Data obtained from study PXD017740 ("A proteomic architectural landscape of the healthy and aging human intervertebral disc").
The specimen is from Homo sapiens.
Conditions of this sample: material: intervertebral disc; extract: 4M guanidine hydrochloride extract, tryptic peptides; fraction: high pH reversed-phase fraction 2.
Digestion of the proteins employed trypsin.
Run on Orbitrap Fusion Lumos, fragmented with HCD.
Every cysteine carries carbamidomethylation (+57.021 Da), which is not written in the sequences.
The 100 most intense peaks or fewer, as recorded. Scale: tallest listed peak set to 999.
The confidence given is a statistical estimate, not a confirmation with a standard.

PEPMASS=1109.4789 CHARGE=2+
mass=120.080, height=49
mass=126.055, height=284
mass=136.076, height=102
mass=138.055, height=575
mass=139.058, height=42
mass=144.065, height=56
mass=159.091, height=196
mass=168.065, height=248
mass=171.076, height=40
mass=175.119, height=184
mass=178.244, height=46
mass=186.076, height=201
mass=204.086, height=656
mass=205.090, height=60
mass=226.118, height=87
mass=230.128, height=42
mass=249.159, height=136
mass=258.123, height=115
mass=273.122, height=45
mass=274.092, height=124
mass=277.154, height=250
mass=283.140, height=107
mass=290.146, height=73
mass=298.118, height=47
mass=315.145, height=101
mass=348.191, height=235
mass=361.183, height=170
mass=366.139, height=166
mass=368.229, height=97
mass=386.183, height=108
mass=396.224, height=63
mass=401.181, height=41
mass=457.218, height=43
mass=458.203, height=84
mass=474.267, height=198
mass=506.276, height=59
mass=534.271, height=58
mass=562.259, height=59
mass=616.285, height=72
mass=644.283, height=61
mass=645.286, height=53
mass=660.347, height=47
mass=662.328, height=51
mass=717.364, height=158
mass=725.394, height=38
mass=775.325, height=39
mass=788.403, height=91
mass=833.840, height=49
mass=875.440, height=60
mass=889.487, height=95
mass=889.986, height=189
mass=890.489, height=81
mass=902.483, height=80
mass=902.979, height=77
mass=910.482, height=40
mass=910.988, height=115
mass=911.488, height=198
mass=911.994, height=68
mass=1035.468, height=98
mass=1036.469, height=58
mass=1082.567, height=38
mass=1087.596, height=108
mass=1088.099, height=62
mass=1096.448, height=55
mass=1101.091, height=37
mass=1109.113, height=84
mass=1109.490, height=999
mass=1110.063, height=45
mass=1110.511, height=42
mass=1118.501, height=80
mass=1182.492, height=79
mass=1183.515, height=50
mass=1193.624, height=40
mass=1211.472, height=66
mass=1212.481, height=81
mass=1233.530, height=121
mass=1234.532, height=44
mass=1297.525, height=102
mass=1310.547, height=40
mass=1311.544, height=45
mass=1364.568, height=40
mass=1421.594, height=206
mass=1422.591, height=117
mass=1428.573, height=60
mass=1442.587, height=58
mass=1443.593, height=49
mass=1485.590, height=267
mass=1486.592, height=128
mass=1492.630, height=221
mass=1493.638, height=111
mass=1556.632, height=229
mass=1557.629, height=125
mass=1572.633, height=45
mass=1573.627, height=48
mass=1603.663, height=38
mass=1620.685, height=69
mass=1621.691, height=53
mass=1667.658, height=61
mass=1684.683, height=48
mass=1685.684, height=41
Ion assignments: 175.119 y1 +R, 290.146 y2 +D, 361.183 y3 +A, 474.267 y4 +L, 660.347 y5 +W, 717.364 y6 +G, 788.403 y7 +A, 875.440 y8 +S, 1035.468 y9 +C, 1182.492 y10 +M(+15.99), 1297.525 y11 +D, 1428.573 y12 +M, 1485.590 y13 +G, 1556.632 y14 +A, 1684.683 y15 +Q, 277.154 b2 +YL, 348.191 b3 +A, 534.271 b4 +W, 662.328 b5 +Q, 273.122 y2-NH3, 1118.501 y10-CH4SO, 1233.530 y11-CH4SO, 1364.568 y12-CH4SO, 1421.594 y13-CH4SO, 1492.630 y14-CH4SO, 1620.685 y15-CH4SO, 1667.658 y15-NH3, 833.840 y15-H2O^2, 249.159 a2, 506.276 a4, 315.145 internal AGW, 386.183 internal AWQ, 457.218 internal AWQA, 136.076 imm. Y, 159.091 imm. W, 1036.469 y9+i, 1234.532 y11-CH4SO+i, 1422.591 y13-CH4SO+i, 1486.592 y13+i, 1493.638 y14-CH4SO+i, 1557.629 y14+i, 1621.691 y15-CH4SO+i, 1685.684 y15+i
Rank 1: YLAWQAGMDM(+15.99)CSAGWLADR
Conf.: 0.99
Elemental formula: C96H140N26O29S3; Calculated monoisotopic mass: 2216.9442 Da; Error: -0.4 ppm; Backbone bonds with an ion: 17 of 18; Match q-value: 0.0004; Specificity: one end was not made by the enzyme